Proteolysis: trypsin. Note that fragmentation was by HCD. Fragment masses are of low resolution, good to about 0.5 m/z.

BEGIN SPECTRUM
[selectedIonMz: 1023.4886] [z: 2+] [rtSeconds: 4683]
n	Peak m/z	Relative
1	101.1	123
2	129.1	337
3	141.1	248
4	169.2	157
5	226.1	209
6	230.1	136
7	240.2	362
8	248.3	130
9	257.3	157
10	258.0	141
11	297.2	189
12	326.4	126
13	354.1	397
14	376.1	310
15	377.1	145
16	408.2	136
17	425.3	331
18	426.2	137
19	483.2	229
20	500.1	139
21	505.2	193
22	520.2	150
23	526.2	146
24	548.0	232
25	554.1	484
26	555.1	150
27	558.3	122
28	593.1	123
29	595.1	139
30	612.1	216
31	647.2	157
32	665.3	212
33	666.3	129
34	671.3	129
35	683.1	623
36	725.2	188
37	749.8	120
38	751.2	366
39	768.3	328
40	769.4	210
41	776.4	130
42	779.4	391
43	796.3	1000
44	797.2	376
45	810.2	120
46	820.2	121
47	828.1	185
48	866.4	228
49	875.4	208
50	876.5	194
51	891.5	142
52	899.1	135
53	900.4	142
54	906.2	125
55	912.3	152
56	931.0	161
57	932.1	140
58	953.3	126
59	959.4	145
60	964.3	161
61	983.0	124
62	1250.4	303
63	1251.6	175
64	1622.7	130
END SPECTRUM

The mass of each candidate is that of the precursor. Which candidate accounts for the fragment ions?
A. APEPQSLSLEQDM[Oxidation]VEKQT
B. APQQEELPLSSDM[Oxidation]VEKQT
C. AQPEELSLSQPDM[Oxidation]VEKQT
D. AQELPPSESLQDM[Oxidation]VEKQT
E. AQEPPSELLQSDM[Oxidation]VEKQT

B = APQQEELPLSSDM[Oxidation]VEKQT.

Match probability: 0.99
What each peak is:
141.1: a2
169.2: b2
248.3: y2
297.2: b3
376.1: y3
408.2: b4-NH3
425.3: b4
505.2: y4
526.2: a5
554.1: b5
555.1: b5+i
665.3: b6-H2O
683.1: b6
751.2: y6
768.3: a7
779.4: b7-NH3
796.3: b7
797.2: b7+i
866.4: y7
875.4: b8-H2O or y15^2
953.3: y8
1250.4: y11
1251.6: y11+i